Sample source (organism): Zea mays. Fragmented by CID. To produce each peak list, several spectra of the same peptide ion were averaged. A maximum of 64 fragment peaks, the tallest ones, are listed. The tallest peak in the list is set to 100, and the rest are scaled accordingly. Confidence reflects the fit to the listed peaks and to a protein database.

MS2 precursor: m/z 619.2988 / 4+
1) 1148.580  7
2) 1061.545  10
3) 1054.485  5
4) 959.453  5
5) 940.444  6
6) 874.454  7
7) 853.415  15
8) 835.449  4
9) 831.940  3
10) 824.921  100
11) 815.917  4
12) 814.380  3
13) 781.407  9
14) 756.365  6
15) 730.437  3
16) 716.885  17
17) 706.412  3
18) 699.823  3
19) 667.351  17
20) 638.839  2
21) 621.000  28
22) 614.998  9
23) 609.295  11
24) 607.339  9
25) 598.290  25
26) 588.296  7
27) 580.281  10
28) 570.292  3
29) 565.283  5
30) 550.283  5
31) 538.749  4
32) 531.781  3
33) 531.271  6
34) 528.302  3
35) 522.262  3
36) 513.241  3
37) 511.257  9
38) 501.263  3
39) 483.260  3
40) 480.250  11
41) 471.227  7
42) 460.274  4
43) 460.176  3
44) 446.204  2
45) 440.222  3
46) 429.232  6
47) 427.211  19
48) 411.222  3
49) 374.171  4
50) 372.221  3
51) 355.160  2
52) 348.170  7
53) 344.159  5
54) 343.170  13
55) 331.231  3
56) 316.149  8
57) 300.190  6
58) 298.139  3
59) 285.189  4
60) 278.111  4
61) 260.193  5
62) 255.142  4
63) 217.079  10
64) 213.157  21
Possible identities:
* RADPASPYTVAQYNSPFEFTGR | 99%
Calculated mass: 2473.1662 Da | Intensity explained: 32% | Bond coverage: 13 of 21 | Stretches of unproven order: R1-D3, Y8-T9, V10-A11, Q12-Y13, F19-R22
Annotated peaks: b(3)+ at 343.170; b(7)++ at 348.170; int. ADPA at 355.160; int. PFE at 374.171; y(7)++ at 427.211; b(4)+ at 440.222; int. NSPF at 446.204; b(9)-H2O++ at 471.227; y(4)+ at 480.250; a(5)+ at 483.260; b(5)+ at 511.257; b(11)++ at 565.283; a(6)+ at 570.292; b(6)-H2O+ at 580.281; b(6)+ at 598.290; y(5)+ at 609.295; y(12)-H2O++ at 699.823; y(6)+ at 756.365; y(7)+ at 853.415; y(8)+ at 940.444; b(9)+ at 959.453; y(9)+ at 1054.485